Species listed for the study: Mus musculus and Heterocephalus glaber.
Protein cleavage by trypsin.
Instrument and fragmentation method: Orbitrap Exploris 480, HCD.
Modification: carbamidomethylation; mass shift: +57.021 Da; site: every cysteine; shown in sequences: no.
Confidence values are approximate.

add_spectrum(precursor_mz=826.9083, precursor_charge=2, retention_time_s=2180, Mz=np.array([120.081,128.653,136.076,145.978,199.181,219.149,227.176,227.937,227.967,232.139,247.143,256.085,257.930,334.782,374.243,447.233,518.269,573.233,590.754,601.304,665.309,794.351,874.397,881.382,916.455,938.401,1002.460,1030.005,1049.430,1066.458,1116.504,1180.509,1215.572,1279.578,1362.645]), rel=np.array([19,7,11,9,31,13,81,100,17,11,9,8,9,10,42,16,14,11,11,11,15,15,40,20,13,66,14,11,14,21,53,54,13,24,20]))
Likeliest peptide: ILFVNQGSEM[Oxidation]ASQGR
P(correct): 0.99
Next best: n/a
Chemical formula: C69H113N21O24S
Calculated mass: 1651.7988 Da
Precursor mass error: +2.0 ppm
Bonds covered: 11 of 14
From protein: Ufm1-specific protease 2 (Ufsp2, Q99K23)
Protein positions: 362-376
Species: Mus musculus
Peak identities: 120.081 is imm. F | 199.181 is a2 | 219.149 is int. FV-CO | 227.176 is b2 | 232.139 is y2 | 247.143 is int. FV | 374.243 is b3 | 447.233 is y4 | 518.269 is y5 | 590.754 is y11^2 | 601.304 is y6-CH4SO | 665.309 is y6 | 794.351 is y7 | 881.382 is y8 | 938.401 is y9 | 1002.460 is y10-CH4SO | 1049.430 is y10-NH3 | 1066.458 is y10 | 1116.504 is y11-CH4SO | 1180.509 is y11 | 1215.572 is y12-CH4SO | 1279.578 is y12 | 1362.645 is y13-CH4SO